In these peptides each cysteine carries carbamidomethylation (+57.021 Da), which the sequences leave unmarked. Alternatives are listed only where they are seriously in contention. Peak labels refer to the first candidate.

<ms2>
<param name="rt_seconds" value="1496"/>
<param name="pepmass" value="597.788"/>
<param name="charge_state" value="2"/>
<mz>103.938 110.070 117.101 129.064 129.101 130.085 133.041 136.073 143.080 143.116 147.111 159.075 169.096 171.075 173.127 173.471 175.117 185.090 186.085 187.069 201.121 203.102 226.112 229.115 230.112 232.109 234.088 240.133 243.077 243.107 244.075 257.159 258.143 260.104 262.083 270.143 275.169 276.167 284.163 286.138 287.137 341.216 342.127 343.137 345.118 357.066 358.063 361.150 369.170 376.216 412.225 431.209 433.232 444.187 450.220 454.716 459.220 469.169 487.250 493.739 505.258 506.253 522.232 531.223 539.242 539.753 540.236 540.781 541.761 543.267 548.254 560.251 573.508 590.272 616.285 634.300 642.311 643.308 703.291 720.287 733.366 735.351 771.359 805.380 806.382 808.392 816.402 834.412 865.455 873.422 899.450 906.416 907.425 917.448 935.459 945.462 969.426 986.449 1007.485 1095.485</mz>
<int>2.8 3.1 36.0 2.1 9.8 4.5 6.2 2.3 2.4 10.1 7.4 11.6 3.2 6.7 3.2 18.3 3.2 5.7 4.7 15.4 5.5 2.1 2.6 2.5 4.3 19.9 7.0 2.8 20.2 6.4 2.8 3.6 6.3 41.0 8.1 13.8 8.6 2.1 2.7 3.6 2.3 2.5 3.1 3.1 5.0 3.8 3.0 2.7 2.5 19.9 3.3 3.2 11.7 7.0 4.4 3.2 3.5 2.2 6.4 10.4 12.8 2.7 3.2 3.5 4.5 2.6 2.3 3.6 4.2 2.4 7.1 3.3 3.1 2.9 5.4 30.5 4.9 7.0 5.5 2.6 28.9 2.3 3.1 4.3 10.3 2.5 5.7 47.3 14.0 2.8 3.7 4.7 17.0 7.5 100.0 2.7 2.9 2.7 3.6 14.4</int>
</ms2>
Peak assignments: y1 +K 147.111, y2 +Q 275.169, y3 +T 376.216, y4 +E 505.258, y5 +E 634.300, y6 +V 733.366, y7 +T 834.412, y8 +T 935.459, y9 +C 1095.485, y9(2+) 548.254, b2 +VC 260.104, b3 +T 361.150, y1-18 129.101, y1-17 130.085, y2-18 257.159, y2-17 258.143, y4-18 487.250, y5-18 616.285, y7-18 816.402, y8-18 917.448, y9-18(2+) 539.242, b3-18 343.137, b4-18 444.187, a2 232.109, internal TV-28 173.127, internal TT-18 185.090, internal TV 201.121, internal TT 203.102, internal VE 229.115, internal TQ 230.112, internal CT-28 234.088, internal CT-18 244.075, internal CT 262.083, internal TTVE 431.209, imm. C(cam) 133.041
Suggested sequence: VCTTVEETQK, probability 0.99
PTMs: only the fixed ones; Formula: C48H83N13O20S; Calculated monoisotopic mass: 1193.5598 Da; Share of listed intensity explained: 55%; Backbone bonds with an ion: 9 of 9

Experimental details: Organism of origin: Labeo rohita. Sample conditions: material: intestine tissue; treatment: vehicle (PBS injection); time: 48 hours post infection. Digest: trypsin. These are HCD spectra acquired on Orbitrap Fusion.